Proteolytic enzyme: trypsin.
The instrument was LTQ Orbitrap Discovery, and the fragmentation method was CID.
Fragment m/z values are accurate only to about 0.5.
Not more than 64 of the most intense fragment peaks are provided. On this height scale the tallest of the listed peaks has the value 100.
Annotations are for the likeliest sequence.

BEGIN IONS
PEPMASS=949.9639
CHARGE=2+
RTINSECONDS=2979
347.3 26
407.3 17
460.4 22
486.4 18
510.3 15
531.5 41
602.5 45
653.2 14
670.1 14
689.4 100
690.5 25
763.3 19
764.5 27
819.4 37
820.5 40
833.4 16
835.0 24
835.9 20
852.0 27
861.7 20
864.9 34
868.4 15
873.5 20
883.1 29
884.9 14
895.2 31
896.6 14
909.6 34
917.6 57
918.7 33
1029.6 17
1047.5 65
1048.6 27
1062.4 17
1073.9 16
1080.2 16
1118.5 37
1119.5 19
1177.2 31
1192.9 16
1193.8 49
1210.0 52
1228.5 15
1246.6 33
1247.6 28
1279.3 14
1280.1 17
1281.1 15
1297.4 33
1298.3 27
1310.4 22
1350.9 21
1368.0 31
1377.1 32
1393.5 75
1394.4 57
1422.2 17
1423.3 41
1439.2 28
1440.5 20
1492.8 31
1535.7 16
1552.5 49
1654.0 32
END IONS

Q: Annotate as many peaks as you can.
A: [(347.3, "y3"), (407.3, "b3"), (460.4, "y4"), (531.5, "y5"), (602.5, "y6"), (653.2, "b5"), (689.4, "y7"), (690.5, "y7 13C"), (763.3, "b6-H2O"), (820.5, "y8"), (868.4, "y16++"), (1029.6, "y10-H2O"), (1047.5, "y10"), (1048.6, "y10 13C"), (1062.4, "b9-NH3"), (1118.5, "y11"), (1119.5, "y11 13C"), (1228.5, "y12-H2O"), (1246.6, "y12"), (1247.6, "y12 13C"), (1297.4, "b11"), (1298.3, "b11 13C"), (1393.5, "y13"), (1394.4, "y13 13C"), (1492.8, "y14"), (1535.7, "b14-NH3"), (1552.5, "b14")]

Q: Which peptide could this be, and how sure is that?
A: YNEVM[+15.9949]QALNMSAALTAR
Posterior probability: 99%

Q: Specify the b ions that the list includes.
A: b3, b5, b11 and b14.

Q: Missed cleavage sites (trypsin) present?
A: Missed cleavages: none.

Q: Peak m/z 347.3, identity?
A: m/z 347.3 is labelled y3, which refers to the last 3 residues (TAR), charge 1+.

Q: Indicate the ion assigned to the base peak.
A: m/z 689.4 is due to y7, that is, the last 7 residues (SAALTAR), charge 1+.